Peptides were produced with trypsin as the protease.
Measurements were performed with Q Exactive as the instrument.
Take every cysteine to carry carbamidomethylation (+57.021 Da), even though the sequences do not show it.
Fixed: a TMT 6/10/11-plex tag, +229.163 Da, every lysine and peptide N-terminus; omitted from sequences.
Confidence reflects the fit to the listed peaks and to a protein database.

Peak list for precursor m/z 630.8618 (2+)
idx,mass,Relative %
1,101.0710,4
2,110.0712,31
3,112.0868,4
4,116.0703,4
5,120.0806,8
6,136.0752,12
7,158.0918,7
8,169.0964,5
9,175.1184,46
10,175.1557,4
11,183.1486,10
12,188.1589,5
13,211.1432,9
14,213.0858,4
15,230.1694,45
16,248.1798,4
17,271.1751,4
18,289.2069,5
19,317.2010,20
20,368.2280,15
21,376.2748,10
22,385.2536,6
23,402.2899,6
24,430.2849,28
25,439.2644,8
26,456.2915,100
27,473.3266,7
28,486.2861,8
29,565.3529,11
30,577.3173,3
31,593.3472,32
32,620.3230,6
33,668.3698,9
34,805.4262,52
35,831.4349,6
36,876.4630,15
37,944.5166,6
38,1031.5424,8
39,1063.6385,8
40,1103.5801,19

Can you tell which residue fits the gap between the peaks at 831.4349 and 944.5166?
Subtraction gives 113.0817, which matches the residue mass of leucine or isoleucine (L/I) (113.0841).

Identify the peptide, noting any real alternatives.
1. SLYPDAPLR: secure

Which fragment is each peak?
Imm-R-NH3 112.0868
Imm-Y 136.0752
y1-NH3 158.0918
internal AP 169.0964
y1 175.1184
internal PL-CO 183.1486
internal PL 211.1432
internal PD 213.0858
whole tag 230.1694
y2-NH3 271.1751
a1 289.2069
b1 317.2010
y3-NH3 368.2280
y3 385.2536
a2 402.2899
b2 430.2849
y4-NH3 439.2644
y4 456.2915
a3 565.3529
b3 593.3472
y6 668.3698
b5 805.4262
y7 831.4349
b6 876.4630
y8 944.5166